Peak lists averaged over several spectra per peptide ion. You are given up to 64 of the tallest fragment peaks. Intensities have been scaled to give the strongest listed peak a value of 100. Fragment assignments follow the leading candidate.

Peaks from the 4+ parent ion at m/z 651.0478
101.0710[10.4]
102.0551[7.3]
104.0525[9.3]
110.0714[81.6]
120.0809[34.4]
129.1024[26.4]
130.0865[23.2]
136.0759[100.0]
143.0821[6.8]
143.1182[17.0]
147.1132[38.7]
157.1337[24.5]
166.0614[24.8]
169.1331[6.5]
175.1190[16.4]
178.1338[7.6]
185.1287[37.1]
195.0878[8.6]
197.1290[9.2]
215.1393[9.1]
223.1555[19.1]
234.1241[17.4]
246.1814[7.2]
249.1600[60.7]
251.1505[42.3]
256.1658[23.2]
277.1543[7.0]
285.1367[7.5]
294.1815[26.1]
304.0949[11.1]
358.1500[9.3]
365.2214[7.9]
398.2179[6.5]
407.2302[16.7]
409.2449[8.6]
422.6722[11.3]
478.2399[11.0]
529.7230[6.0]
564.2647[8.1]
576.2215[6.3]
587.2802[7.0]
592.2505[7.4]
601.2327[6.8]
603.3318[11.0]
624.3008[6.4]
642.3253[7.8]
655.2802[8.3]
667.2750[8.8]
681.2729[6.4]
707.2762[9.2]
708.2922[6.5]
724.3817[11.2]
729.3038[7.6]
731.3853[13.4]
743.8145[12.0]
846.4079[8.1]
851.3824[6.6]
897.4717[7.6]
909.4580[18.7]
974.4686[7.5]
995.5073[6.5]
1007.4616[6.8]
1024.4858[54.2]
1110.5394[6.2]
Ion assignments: imm(E) at 102.0551 | imm(H) at 110.0714 | y(1)-H2O at 129.1024 | y(1)-NH3 at 130.0865 | imm(Y) at 136.0759 | y(1) at 147.1132 | a(2) at 157.1337 | b(2) at 185.1287 | y(2) at 246.1814 | b(3) at 256.1658 | internal GHY at 358.1500 | y(3) at 409.2449 | y(5) at 603.3318 | b(7) at 708.2922 | y(7) at 731.3853 | y(8) at 846.4079 | y(10) at 974.4686
Putative peptide: IAAVAEDGEPC[Carbamidomethyl]VTYIGADGAGHYVK with a potassium ion in place of a proton (+37.956 Da); the site is not settled (prob. 0.90)
Protein: 6-phosphogluconate dehydrogenase, decarboxylating (gnd, P00350) | Position in protein: 159-183 | Species: Escherichia coli

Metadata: Sample species: Escherichia coli. Precursors were fragmented using HCD.